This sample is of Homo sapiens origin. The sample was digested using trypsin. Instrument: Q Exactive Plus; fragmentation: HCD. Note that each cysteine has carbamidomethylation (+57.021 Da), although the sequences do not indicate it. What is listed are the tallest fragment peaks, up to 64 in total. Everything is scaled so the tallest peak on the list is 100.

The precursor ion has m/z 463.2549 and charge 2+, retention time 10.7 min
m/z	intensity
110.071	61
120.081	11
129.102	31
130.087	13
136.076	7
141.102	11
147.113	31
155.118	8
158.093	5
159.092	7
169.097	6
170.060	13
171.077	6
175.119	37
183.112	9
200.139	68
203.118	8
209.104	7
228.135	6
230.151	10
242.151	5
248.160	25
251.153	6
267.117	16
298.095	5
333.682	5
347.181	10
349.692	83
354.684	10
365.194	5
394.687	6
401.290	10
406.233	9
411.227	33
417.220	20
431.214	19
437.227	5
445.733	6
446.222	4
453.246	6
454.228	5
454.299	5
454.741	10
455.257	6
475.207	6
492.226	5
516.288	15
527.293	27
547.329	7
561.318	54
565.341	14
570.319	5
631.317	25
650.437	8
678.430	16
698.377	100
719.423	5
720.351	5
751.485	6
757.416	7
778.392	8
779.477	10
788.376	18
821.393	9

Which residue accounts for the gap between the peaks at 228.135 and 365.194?
The match is histidine (H): gap 137.059, residue mass 137.059.

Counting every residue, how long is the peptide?
Length: 7 residues.

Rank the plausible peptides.
NIHCLIR
Probability correct: 95%
Runners-up: none close

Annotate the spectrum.
698.377 → y5
349.692 → y5^2
200.139 → a2
110.071 → immonium H
561.318 → y4
175.119 → y1
401.290 → y3
454.741 → precursor-17^2
347.181 → b3-18
406.233 → y6^2
228.135 → b2
365.194 → b3
298.095 → int HC
158.093 → y1-17

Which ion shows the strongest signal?
The ion y5 accounts for m/z 698.377: the last 5 residues (HCLIR), charge 1+.

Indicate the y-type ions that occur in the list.
y1, y3, y4, y5 and y6.

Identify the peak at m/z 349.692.
The peak at m/z 349.692 is y5^2: the last 5 residues (HCLIR), charge 2+.

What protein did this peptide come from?
BMP-2-inducible protein kinase (BMP2K, Q9NSY1), residues 289 to 295.